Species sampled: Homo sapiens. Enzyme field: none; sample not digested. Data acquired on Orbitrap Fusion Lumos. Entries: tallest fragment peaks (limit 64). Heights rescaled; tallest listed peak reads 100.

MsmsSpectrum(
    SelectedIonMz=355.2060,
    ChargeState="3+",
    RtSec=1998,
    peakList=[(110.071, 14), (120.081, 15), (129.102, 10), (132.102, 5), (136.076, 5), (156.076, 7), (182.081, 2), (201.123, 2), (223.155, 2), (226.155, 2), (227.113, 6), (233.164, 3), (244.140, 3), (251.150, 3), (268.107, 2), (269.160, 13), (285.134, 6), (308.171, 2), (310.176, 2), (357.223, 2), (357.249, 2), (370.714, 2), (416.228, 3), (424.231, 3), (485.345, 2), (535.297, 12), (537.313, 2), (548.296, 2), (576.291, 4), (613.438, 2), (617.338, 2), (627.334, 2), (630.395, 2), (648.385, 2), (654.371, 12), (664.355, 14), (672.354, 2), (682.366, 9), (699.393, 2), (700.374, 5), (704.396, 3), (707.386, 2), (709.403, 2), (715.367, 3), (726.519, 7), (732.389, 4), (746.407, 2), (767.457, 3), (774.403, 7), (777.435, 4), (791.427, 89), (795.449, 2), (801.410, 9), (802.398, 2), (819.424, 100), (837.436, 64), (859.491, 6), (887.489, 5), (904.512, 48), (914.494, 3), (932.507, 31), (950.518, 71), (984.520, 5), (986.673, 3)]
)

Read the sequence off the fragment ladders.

Precursor neutral mass is 1062.596 Da (m/z 355.2060, charge state 3+).

y series, C-terminal residue first, counted from water plus a proton (19.018):
y1 132.102: +113.084 = L/I
y2 269.160: +137.058 = H
y3 416.228: +147.068 = F
y5 707.386: +291.158 = a gap that fits K + Y (order open)
y7 950.518: +243.132 = a gap that fits D + K, or R + S (order open)
What is left from the last y ion to MH+: 113.09 = L/I

b ladder from the N-terminus, baseline proton = 1.007:
b2 201.123: +200.116 = a gap that fits L/I + S, or T + V (order open)
b3 357.223: +156.100 = R
b5 648.385: +291.162 = a gap that fits K + Y (order open)
b6 795.449: +147.064 = F
b7 932.507: +137.058 = H
Last b -> MH+ - H2O (whole peptide): 113.09 = L/I

Given the precursor mass, the b ion at 201.123 and the y ion at 950.518 break bonds that are 87.03 apart: S

What the steps support is LSR<291.162>FHL; they leave the rest open. Leu and Ile weigh the same, so both are written L.

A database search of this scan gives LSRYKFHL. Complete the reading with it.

YK accounts for the 291.162 gap (calc. 291.158).
Its calculated mass is 1062.597 Da, and the precursor gives 1062.596.

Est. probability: 0.99
Fragment matches: y1 132.102 | y2 269.160 | y3 416.228 | y5 707.386 | y7 950.518 | b2 201.123 | b3 357.223 | b5 648.385 | b6 795.449 | b7 932.507 | y2-H2O 251.150 | b6-H2O 777.435 | b7-H2O 914.494 | a6 767.457 | a7 904.512 | int(SRYK) 535.297 | int(YKFH) 576.291 | H immonium 110.071 | F immonium 120.081 | Y immonium 136.076